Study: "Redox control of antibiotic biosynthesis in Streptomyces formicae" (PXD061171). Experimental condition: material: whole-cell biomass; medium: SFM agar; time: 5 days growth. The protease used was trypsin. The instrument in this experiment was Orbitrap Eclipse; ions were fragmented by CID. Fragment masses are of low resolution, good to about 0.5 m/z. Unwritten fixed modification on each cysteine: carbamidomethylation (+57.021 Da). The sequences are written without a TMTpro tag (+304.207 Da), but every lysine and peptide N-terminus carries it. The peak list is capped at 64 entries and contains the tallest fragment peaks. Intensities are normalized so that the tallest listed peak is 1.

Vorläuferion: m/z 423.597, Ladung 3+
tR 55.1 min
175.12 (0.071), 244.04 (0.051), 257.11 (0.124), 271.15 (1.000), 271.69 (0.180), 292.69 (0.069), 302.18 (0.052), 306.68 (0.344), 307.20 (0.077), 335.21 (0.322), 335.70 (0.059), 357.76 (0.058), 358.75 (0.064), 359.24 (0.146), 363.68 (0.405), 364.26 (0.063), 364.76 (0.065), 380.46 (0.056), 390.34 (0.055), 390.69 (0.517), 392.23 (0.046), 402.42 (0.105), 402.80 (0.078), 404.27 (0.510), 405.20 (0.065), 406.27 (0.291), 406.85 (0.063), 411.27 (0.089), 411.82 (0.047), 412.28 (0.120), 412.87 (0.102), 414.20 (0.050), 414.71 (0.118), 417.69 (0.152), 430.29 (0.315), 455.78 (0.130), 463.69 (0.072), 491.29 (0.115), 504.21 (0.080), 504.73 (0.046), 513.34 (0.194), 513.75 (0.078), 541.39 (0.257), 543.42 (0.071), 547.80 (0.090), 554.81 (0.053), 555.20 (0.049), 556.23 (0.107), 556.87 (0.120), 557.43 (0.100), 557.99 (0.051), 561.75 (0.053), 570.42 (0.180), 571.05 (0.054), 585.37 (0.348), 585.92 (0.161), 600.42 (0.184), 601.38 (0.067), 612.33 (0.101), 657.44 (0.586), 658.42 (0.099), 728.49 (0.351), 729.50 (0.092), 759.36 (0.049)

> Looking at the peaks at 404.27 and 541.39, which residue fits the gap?
They sit 137.12 apart, and that matches histidine (H) (residue mass 137.06).

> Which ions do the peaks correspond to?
[(175.12, "y1"), (306.68, "b3²⁺"), (335.21, "b4²⁺"), (359.24, "y3"), (363.68, "b5²⁺"), (404.27, "b1"), (405.20, "b1 isotope"), (411.27, "b6-H2O²⁺"), (412.28, "y4-H2O"), (417.69, "precursor-H2O³⁺"), (430.29, "y4"), (455.78, "b7²⁺"), (491.29, "b8²⁺"), (513.34, "a2"), (541.39, "b2"), (543.42, "y5"), (547.80, "b9²⁺"), (600.42, "y6"), (601.38, "y6 isotope"), (612.33, "b3"), (657.44, "y7"), (658.42, "y7 isotope"), (728.49, "y8"), (729.50, "y8 isotope")]

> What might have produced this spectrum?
{"VHAGGLAALR": "firm"}

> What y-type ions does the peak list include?
y1, y3, y4, y5, y6, y7 and y8.

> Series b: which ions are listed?
b1, b2, b3, b4, b5, b7, b8 and b9.

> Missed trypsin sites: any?
No missed sites.